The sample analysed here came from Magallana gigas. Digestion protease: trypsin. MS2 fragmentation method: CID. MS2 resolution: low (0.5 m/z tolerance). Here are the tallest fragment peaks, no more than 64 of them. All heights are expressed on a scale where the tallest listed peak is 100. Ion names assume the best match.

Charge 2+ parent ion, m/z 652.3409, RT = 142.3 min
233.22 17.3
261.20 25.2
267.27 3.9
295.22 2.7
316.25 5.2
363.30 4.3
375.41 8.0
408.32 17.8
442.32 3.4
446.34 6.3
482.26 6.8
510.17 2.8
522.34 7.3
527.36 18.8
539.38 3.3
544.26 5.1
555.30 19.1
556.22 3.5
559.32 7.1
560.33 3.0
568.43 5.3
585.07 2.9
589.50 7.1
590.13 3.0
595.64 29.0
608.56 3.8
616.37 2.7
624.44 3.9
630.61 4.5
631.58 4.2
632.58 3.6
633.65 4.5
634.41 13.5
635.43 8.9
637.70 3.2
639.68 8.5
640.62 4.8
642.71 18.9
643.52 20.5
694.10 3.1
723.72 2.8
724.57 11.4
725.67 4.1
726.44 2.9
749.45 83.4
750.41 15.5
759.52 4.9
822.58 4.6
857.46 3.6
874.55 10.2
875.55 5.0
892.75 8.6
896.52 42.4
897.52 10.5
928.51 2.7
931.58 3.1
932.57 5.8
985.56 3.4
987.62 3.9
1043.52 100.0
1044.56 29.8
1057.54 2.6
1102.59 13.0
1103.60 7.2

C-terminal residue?
Lysine, K.

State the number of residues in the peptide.
Peptide length = 11 residues.

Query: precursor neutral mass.
(m/z − 1.00728) × 2 = 1302.667 Da.

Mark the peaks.
ion	m/z
a2	233.22
b2	261.20
b3	408.32
y4	482.26
y9++	522.34
a4	527.36
b4	555.30
b4 13C	556.22
a5	624.44
b5-H2O or y6-H2O	634.41
precursor-H2O++	643.52
y7	749.45
y7 13C	750.41
b7	822.58
y8	896.52
y8 13C	897.52
b8	985.56
y9	1043.52
y9 13C	1044.56

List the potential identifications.
- LFFFPGIYGDK 99%

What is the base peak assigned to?
The signal at m/z 1043.52 is annotated y9: the last 9 residues (FFPGIYGDK), charge 1+.

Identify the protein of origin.
Uncharacterized protein (A0A8W8JNZ0), residues 405 to 415 (not unique: other genes encoding it, 3).